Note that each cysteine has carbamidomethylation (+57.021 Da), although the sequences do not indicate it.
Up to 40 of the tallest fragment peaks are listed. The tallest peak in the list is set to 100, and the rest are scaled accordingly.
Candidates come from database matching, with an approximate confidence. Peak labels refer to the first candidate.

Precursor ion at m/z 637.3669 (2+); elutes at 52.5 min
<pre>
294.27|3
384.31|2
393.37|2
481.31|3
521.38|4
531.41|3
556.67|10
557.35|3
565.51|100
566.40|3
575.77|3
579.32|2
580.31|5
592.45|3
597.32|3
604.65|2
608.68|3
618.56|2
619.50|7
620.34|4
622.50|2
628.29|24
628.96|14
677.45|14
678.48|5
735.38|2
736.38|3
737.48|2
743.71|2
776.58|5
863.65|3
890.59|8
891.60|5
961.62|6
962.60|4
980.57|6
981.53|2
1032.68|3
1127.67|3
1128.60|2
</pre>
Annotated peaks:
294.27  y2 +FK
393.37  y3 +V
521.38  y4 +K
677.45  y6 +GV
776.58  y7 +V
890.59  y8 +N
961.62  y9 +A
1032.68  y10 +A
565.51  y11 2+ +P
384.31  b5
597.32  b7 +NV
980.57  b11
1127.67  b12 +F
579.32  b7-H2O
580.31  b7-NH3
735.38  b9-H2O
736.38  b9-NH3
863.65  b10-H2O
628.29  prec-H2O 2+
678.48  y6 13C
891.60  y8 13C
981.53  b11 13C
1128.60  b12 13C
Match: GSPAANVGVKVFK
Match probability: 99%
Modifications: none | Elemental formula: C58H96N16O16 | Calculated mass: 1272.7190 Da | Mass error: +0.2 ppm | Matched intensity: 75% | Bonds covered: 10 of 12 | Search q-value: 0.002 | Protein match: Transthyretin (TTR, O46375) | Residues: 42-54

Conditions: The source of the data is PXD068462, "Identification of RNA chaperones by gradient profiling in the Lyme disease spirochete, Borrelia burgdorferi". The sample was obtained from Borreliella burgdorferi. Conditions of this sample: run type: fraction series; strain: B31-5A4; material: cell lysate; medium: BSK-II medium; extract: glycerol gradient 10-40% fraction; fraction: fraction 2. Cleaved with trypsin. The mass spectrometer used was LTQ Orbitrap Velos, with CID as the fragmentation method. The fragment scans are low resolution (about ±0.5 m/z).